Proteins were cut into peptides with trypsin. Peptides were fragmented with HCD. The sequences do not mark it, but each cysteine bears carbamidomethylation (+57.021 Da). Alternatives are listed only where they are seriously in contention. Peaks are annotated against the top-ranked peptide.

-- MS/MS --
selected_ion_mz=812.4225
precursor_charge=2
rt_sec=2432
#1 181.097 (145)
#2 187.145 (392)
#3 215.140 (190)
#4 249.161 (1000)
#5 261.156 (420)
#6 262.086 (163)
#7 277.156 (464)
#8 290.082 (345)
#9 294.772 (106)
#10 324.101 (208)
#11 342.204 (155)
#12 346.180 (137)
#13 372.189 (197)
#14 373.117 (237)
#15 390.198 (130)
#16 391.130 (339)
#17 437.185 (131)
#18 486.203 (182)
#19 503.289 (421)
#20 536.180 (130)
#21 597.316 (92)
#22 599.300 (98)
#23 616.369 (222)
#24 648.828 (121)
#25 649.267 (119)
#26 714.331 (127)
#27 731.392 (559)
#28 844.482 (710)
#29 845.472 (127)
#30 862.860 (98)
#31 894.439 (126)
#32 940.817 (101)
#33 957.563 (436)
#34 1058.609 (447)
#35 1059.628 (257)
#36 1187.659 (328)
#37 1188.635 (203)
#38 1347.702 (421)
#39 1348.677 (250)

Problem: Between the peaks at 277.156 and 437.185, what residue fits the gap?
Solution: The separation is 160.029, consistent with cysteine (C) with carbamidomethylation at residue mass 160.031.

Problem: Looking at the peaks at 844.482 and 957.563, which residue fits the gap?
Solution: Gap 113.081: leucine or isoleucine (L/I), residue mass 113.084.

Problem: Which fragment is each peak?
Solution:
* 187.145 = int(TI-CO)
* 215.140 = int(TI)
* 249.161 = a2
* 261.156 = y2
* 262.086 = int(CE-CO)
* 277.156 = b2
* 290.082 = int(CE)
* 324.101 = int(YC)
* 342.204 = int(IID)
* 372.189 = y3-H2O
* 373.117 = int(CET-H2O)
* 390.198 = y3
* 391.130 = int(CET)
* 437.185 = b3
* 503.289 = y4
* 616.369 = y5
* 649.267 = b5-H2O
* 731.392 = y6
* 844.482 = y7
* 957.563 = y8
* 1058.609 = y9
* 1187.659 = y10
* 1347.702 = y11

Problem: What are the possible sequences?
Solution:
  IYCETIIDILENK [0.99]

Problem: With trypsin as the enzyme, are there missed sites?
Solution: None present.

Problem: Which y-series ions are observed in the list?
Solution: y2, y3, y4, y5, y6, y7, y8, y9, y10 and y11.

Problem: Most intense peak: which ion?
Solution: m/z 249.161 is due to a2, that is, the first 2 residues (IY), charge 1+, minus CO.